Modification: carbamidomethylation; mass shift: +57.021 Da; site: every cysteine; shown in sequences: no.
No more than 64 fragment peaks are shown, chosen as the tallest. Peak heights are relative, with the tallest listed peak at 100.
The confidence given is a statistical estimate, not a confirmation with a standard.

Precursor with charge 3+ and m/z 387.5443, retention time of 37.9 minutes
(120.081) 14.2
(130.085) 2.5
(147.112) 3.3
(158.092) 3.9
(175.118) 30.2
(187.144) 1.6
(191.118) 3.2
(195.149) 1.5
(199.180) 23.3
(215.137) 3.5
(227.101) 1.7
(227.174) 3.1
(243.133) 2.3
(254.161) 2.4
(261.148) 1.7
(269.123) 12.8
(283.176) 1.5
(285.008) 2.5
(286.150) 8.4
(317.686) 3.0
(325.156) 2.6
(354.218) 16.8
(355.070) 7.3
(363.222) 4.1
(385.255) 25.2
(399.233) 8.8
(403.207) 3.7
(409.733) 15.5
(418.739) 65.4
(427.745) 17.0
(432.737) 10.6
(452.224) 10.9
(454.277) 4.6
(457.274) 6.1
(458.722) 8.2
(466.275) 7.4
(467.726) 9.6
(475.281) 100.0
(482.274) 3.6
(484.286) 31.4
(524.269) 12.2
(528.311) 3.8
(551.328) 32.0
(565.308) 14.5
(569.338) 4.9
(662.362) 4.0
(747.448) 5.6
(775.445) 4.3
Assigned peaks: y1-NH3 at 158.092, y1 at 175.118, a2 at 199.180, int LE-CO at 215.137, b2 at 227.174, int LE at 243.133, int RP at 254.161, int ER at 286.150, y5++ at 325.156, y6-H3PO4++ at 354.218, y3 at 385.255, int LER at 399.233, y6++ at 403.207, y7-H3PO4++ at 418.739, y4-H3PO4 at 454.277, y7-H2O++ at 458.722, y7++ at 467.726, y8-H3PO4++ at 475.281, y8++ at 524.269, y5-H3PO4 at 551.328, b7-H3PO4 at 775.445
Candidates:
  LLERPS(ph)PIR | 99%
Modified residues: phosphorylation on S6
Molecular formula: C48H86N15O16P
Theoretical neutral mass: 1159.6115 Da
Matched intensity: 65%
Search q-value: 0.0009
Organism: Homo sapiens
Measured neutral mass: 1159.611 Da

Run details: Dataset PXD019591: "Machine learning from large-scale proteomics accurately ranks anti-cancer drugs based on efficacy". The sample originates from Homo sapiens. The sample: material: cancer cell line. Digest: trypsin. Recorded on Q Exactive Plus.